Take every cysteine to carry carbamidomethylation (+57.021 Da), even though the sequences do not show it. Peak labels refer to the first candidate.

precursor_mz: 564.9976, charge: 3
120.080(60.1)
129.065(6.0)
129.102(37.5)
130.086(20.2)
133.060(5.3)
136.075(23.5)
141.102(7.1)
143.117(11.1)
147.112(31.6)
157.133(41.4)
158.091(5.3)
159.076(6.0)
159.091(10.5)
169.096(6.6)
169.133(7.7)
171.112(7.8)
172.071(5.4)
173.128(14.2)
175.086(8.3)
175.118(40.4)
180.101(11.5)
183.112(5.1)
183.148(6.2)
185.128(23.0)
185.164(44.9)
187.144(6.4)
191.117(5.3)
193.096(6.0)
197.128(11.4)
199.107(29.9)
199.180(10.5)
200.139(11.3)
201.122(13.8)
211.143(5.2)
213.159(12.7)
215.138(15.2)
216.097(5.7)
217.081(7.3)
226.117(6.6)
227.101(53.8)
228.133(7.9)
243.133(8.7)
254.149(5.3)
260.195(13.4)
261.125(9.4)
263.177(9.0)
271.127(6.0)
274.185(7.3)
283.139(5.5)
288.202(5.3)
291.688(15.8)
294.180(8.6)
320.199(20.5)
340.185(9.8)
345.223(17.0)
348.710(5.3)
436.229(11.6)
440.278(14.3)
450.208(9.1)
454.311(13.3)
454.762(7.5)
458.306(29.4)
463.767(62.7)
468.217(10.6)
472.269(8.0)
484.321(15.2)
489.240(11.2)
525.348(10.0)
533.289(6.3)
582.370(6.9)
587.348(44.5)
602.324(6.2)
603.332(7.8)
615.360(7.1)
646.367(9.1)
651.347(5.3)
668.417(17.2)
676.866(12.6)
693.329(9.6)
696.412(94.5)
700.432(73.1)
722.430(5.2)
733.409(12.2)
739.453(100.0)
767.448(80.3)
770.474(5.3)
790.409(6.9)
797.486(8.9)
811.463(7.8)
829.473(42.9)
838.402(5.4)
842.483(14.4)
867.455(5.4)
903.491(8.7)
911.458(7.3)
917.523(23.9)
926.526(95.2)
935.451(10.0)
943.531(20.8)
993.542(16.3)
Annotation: int. AG = 129.065, int. AP-CO = 141.102, int. AV-CO = 143.117, int. AL-CO = 157.133, y1-NH3 = 158.091, int. AP = 169.096, int. AV = 171.112, int. GGG = 172.071, y1 = 175.118, int. AL = 185.128, int. PE-CO = 199.107, int. EI-CO = 215.138, int. GAP = 226.117, int. PE = 227.101, int. EI = 243.133, b5++ = 263.177, y2 = 274.185, int. GGAP = 283.139, b6++ = 291.688, y5++ = 294.180, b7++ = 320.199, int. PEI = 340.185, y3 = 345.223, b8++ = 348.710, b4 = 454.311, y8-H2O++ = 454.762, y4 = 458.306, y8++ = 463.767, b5 = 525.348, b6 = 582.370, y5 = 587.348, a8 = 668.417, b8 = 696.412, y6 = 700.432, a9 = 739.453, b9 = 767.448, y7-H2O = 811.463, y7 = 829.473, y8 = 926.526, b11 = 993.542
Hits:
#1 RALIAGGGAPEIELAVR (0.99)
Modified residues: none; Elemental formula: C74H129N23O22; Error: +1.6 ppm; Protein's organism: Sparus aurata; Precursor neutral mass: 1691.971 Da; Order not shown by the fragments: R1-I4

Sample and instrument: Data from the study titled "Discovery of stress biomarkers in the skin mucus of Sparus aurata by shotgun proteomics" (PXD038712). Species of origin: Sparus aurata. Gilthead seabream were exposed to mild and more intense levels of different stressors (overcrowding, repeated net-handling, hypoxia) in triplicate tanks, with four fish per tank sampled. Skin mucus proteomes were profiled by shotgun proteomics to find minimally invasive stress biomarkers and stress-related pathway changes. Recorded for this sample: material: skin mucus; treatment: hypoxia. The enzyme used for digestion was trypsin. The experiment used Q Exactive as its mass spectrometer.